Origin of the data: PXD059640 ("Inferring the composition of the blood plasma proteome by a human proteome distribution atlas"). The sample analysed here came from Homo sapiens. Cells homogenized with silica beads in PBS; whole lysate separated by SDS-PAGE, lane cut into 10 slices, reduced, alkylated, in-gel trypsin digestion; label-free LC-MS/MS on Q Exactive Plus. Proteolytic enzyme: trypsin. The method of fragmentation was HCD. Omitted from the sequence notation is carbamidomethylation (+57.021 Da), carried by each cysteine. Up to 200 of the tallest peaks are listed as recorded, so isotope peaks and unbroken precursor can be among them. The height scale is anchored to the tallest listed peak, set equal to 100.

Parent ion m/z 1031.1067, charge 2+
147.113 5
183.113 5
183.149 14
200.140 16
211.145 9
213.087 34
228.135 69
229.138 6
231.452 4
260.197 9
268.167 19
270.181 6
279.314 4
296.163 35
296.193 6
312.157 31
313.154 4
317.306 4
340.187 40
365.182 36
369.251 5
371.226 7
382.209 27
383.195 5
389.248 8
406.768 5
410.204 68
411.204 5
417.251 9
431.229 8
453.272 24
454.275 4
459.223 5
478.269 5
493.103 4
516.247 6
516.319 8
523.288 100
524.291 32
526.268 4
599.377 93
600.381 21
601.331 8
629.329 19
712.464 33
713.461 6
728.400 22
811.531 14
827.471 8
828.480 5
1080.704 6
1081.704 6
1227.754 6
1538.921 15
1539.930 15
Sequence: (pyro)-QALNLPDVFGLVVLPLELK
Estimated confidence: firm
Chemical formula: C99H161N21O26
Monoisotopic mass: 2060.1922 Da
Matched intensity: 83%
Bond coverage: 9 of 18
Taxon: Homo sapiens
Precursor neutral mass: 2060.199 Da
Stretches of unproven order: Q1-L3, P6-F9, G10-V12, P15-E17
Identified fragments:
147.113,y1
183.149,int LP-CO
200.140,int LN-CO
211.145,int LP
213.087,int PD
228.135,int LN
229.138,int LN isotope
260.197,y2
268.167,a3
270.181,int GLV
296.163,b3
312.157,int PDV
340.187,int PLE
369.251,int GLVV
371.226,y3-H2O
382.209,a4
410.204,b4
411.204,b4 isotope
417.251,int VFGL
453.272,int LPLE
454.275,int LPLE isotope
459.223,int PDVF
516.247,int PDVFG
523.288,b5
524.291,b5 isotope
599.377,y5
600.381,y5 isotope
629.329,int PDVFGL
712.464,y6
811.531,y7
1080.704,y10
1081.704,y10 isotope
1538.921,y14
1539.930,y14 isotope